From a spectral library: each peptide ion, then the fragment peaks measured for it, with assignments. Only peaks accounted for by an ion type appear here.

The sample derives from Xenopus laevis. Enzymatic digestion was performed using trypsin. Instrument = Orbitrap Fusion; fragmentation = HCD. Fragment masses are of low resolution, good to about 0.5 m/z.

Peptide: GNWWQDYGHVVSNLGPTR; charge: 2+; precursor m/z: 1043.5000
(136.04, 28) "imm(Y)"
(159.13, 98) "imm(W)"
(358.07, 76) "b_3"
(373.14, 22) "y_3"
(430.15, 36) "y_4"
(543.35, 33) "y_5"
(544.35, 56) "b_4"
(744.40, 67) "y_7"
(763.09, 25) "y_14-H2O++"
(843.45, 73) "y_8"
(844.45, 40) "y_8 isotope"
(865.39, 36) "y_15++"
(942.56, 75) "y_9"
(958.18, 59) "y_16++"
(989.44, 30) "b_8-H2O"
(1034.49, 42) "prec-H2O++"
(1079.55, 100) "y_10"
(1136.59, 80) "y_11"
(1137.61, 52) "y_11 isotope"
(1144.38, 41) "b_9"
(1145.32, 23) "b_9 isotope"
(1243.46, 31) "b_10"
(1299.66, 68) "y_12"
(1300.78, 54) "y_12 isotope"
(1414.69, 49) "y_13"
(1542.84, 48) "y_14"
Chance of being right: 99%

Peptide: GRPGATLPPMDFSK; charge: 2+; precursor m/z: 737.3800
(120.16, 16) "imm(F)"
(129.06, 56) "y_1-H2O"
(147.05, 40) "y_1"
(197.11, 29) "b_2-NH3"
(214.14, 32) "b_2"
(234.08, 62) "y_2"
(375.78, 27) "b_8++"
(381.12, 44) "y_3"
(382.12, 10) "y_3 isotope"
(424.36, 21) "b_9++"
(496.26, 24) "y_4"
(547.31, 8) "b_11++"
(609.27, 12) "y_5-H2O"
(653.27, 80) "b_7"
(654.26, 35) "b_7 isotope"
(724.31, 24) "y_6"
(728.45, 23) "prec-H2O++"
(803.33, 12) "y_7-H2O"
(804.18, 8) "y_7-H2O isotope"
(821.33, 62) "y_7"
(822.31, 39) "y_7 isotope"
(950.49, 10) "a_10"
(978.49, 24) "b_10"
(979.46, 12) "b_10 isotope"
(1093.45, 100) "b_11"
(1094.43, 69) "b_11 isotope"
(1212.55, 8) "a_12"
(1240.57, 23) "b_12"
(1241.51, 18) "b_12 isotope"
(1260.56, 13) "y_12"
(1327.63, 13) "b_13"
(1328.57, 11) "b_13 isotope"
Chance of being right: 99%

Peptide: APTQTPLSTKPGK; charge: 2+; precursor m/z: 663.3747
(129.11, 74) "y_1-H2O"
(141.10, 21) "a_2"
(169.04, 21) "b_2"
(187.10, 14) "y_2-NH3"
(270.04, 15) "b_3"
(301.11, 80) "y_3"
(398.17, 17) "b_4"
(429.13, 18) "y_4"
(481.20, 14) "b_5-H2O"
(499.20, 24) "b_5"
(654.58, 55) "prec-H2O++"
(730.28, 10) "y_7"
(827.37, 100) "y_8"
(828.31, 60) "y_8 isotope"
(928.43, 30) "y_9"
(1025.44, 7) "b_10"
(1157.57, 15) "y_11"
Chance of being right: 99%

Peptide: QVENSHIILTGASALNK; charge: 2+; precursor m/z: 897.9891
(129.04, 17) "y_1-H2O"
(147.06, 7) "y_1"
(200.07, 11) "a_2"
(211.16, 4) "b_2-NH3"
(228.09, 9) "b_2"
(244.07, 11) "y_2-NH3"
(261.10, 24) "y_2"
(339.13, 6) "b_3-H2O"
(374.16, 9) "y_3"
(445.26, 8) "y_4"
(532.25, 11) "y_5"
(660.33, 17) "y_7"
(677.15, 7) "b_6-H2O"
(678.26, 17) "b_6-NH3"
(695.14, 11) "b_6"
(761.25, 16) "y_8"
(762.25, 10) "y_8 isotope"
(784.50, 16) "y_15++"
(790.26, 11) "b_7-H2O"
(791.25, 21) "b_7-NH3"
(792.20, 9) "b_7-NH3 isotope"
(874.38, 20) "y_9"
(889.24, 100) "prec-H2O++"
(889.95, 56) "prec-NH3++"
(904.32, 19) "b_8-NH3"
(905.29, 5) "b_8-NH3 isotope"
(921.43, 9) "b_8"
(922.36, 5) "b_8 isotope"
(987.48, 30) "y_10"
(988.45, 17) "y_10 isotope"
(1017.41, 9) "b_9-NH3"
(1018.46, 4) "b_9-NH3 isotope"
(1034.38, 5) "b_9"
(1100.56, 19) "y_11"
(1101.48, 13) "y_11 isotope"
(1118.44, 5) "b_10-NH3"
(1237.65, 8) "y_12"
(1238.65, 6) "y_12 isotope"
(1246.56, 6) "b_12-NH3"
(1263.63, 4) "b_12"
(1324.68, 5) "y_13"
(1333.58, 4) "b_13-NH3"
(1403.69, 4) "b_14-H2O"
(1404.70, 6) "b_14-NH3"
(1438.72, 5) "y_14"
(1534.78, 6) "b_15"
Chance of being right: 99%